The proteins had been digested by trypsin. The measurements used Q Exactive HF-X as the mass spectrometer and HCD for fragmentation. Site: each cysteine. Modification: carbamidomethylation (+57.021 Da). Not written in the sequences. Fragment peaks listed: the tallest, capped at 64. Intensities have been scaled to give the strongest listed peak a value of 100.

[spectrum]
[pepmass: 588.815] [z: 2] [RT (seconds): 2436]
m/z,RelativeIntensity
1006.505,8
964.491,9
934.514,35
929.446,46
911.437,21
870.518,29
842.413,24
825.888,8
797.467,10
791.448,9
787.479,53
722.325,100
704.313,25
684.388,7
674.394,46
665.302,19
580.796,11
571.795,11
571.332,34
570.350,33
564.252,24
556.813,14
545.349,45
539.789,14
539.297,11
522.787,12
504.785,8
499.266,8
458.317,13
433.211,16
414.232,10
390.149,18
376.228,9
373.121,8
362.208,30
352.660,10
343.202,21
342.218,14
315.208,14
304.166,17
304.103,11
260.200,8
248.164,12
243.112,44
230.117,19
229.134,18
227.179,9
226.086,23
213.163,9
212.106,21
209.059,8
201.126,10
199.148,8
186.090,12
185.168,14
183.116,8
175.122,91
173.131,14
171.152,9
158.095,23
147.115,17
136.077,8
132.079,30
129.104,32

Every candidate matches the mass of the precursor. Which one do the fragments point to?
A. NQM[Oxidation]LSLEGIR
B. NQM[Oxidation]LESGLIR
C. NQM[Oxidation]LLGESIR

Option B. Count the b and y ions that match: 6 for A, 8 for B and 6 for C.

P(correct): 99%
Annotation: 175.122 -> y1, 787.479 -> y7, 674.394 -> y6, 545.349 -> y5, 243.112 -> b2, 934.514 -> y8, 870.518 -> y8-CH4SO, 226.086 -> b2-NH3, 158.095 -> y1-NH3, 390.149 -> b3, 556.813 -> parent-CH4SO^2, 458.317 -> y4, 522.787 -> y9-H2O^2, 373.121 -> b3-NH3
Probable co-eluting peptide: LNDRVEDSIGTMEER (3+), giving 304.166 -> y2, 433.211 -> y3, 564.252 -> y4, 665.302 -> y5, 722.325 -> y6, 842.413 -> b7, 929.446 -> b8